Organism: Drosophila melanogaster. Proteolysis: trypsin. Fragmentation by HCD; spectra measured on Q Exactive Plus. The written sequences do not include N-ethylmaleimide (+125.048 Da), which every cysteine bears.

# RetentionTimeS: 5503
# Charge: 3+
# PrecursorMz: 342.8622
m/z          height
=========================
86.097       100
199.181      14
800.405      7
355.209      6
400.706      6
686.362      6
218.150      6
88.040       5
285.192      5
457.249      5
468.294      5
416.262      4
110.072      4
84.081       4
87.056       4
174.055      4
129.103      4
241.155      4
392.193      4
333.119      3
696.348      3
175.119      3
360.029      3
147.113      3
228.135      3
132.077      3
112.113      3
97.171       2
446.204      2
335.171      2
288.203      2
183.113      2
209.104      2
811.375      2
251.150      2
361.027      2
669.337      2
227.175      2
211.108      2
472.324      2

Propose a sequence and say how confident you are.
- LLNW[Dioxidation]IHAK, good

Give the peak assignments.
147.113: y1, 218.150: y2, 355.209: y3, 468.294: y4, 686.362: y5, 800.405: y6, 400.706: y6^2+, 457.249: y7^2+, 227.175: b2, 129.103: y1-18, 669.337: y5-17, 335.171: y5-17^2+, 392.193: y6-17^2+, 199.181: a2, 209.104: int(HA), 228.135: int(LN), 251.150: int(IH), 333.119: int(NW[Dioxidation]), 446.204: int(LNW[Dioxidation]), 84.081: immonium K-17, 86.097: immonium L/I, 87.056: immonium N, 110.072: immonium H

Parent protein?
Filamin-A (cher, Q9VEN1), residues 145 to 152.

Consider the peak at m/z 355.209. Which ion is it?
Identity of m/z 355.209: y3 - the last 3 residues (HAK), charge 1+.

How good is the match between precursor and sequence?
Computed m/z 342.8625, giving -1.0 ppm error.